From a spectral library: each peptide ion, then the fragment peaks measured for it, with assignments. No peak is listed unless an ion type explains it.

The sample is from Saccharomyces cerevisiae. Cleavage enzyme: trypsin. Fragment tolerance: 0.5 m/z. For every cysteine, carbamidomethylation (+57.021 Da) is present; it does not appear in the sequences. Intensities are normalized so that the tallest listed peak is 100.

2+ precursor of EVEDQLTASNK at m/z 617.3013
201.17	7	a2
331.22	6	y3-NH3
340.19	16	b3-H2O
348.23	17	y3
358.20	7	b3
401.25	6	y4-H2O
419.27	54	y4
420.27	17	y4 M+1
455.22	9	b4-H2O
473.24	11	b4
503.28	11	y5-NH3 or y9²⁺
520.31	100	y5
521.32	9	y5 M+1
583.27	22	b5-H2O
633.39	65	y6
634.40	10	y6 M+1
714.37	15	b6
715.37	5	b6 M+1
744.43	7	y7-NH3
761.45	17	y7
797.40	15	b7-H2O
859.46	6	y8-NH3
876.48	44	y8
877.49	15	y8 M+1
973.50	5	b9
1005.52	42	y9
1006.52	21	y9 M+1
Certainty: confident

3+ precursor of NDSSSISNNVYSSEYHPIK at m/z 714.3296
230.12	25	b2
474.19	25	b5-NH3
494.34	95	y4
509.76	26	b10²⁺
562.23	25	y9²⁺
586.28	38	b6-H2O
604.27	28	b6
708.70	96	precursor-H2O³⁺
769.41	100	y13²⁺
787.36	41	b8-H2O
788.34	49	b8-NH3
789.35	24	b8-NH3 M+1
825.94	26	y14²⁺
873.50	35	y7
919.41	46	b9
956.50	75	y17²⁺
1123.58	33	y9
Certainty: confident

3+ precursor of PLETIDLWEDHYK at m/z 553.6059
310.22	8	y2
312.20	4	a3
335.22	4	b6²⁺
340.23	24	b3
423.26	16	b4-H2O
439.24	25	y6²⁺
441.27	41	b4
442.27	12	b4 M+1
447.27	25	y3
495.78	13	y7²⁺
526.36	9	a5
536.34	24	b5-H2O
544.29	9	y4-H2O or y8-H2O²⁺
545.24	10	y4-NH3
562.30	43	y4
563.30	13	y4 M+1
651.37	21	b6-H2O or y10-H2O²⁺
660.35	11	y10²⁺
669.38	88	b6
670.38	50	b6 M+1
673.33	28	y5-H2O
691.34	100	y5
692.34	44	y5 M+1
724.88	32	y11²⁺
764.45	14	b7-H2O
781.42	20	y12²⁺
782.47	25	b7
783.47	14	b7 M+1
859.41	6	y6-H2O
877.42	78	y6
878.42	27	y6 M+1
990.51	9	y7
1105.53	14	y8
1106.54	9	y8 M+1
Certainty: confident

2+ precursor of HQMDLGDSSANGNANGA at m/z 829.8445
244.14	14	y3-NH3
261.16	30	y3
266.17	27	b2
314.18	19	y4-H2O
315.17	20	y4-NH3
379.20	19	b3-H2O
397.21	27	b3
429.23	14	y5-NH3
446.24	16	y5
486.23	18	y6-NH3 or b9²⁺
607.29	20	b5-H2O
617.31	13	y7
625.31	88	b5
626.31	18	b5 M+1
664.31	49	b6-H2O or b13²⁺
682.31	24	b6
688.33	29	y8
699.82	100	b14²⁺
797.37	29	b7
820.88	57	precursor-H2O²⁺
954.42	13	b9-NH3
971.42	16	b9
1042.46	12	b10
1156.49	22	b11
1157.51	19	b11 M+1
Certainty: confident

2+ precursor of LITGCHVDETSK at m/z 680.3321
227.22	2	b2
234.19	3	y2
328.26	5	b3
357.23	5	a4
367.30	1	b4-H2O
446.26	9	y4-H2O
464.27	6	y4
516.76	11	y9²⁺
545.30	7	b5
567.29	100	y10²⁺
579.30	25	y5
580.30	5	y5 M+1
623.83	9	y11²⁺
682.38	6	b6
815.43	12	y7
816.43	7	y7 M+1
896.45	6	b8
975.46	3	y8
1032.48	5	y9
1133.53	9	y10
1134.53	7	y10 M+1
Certainty: confident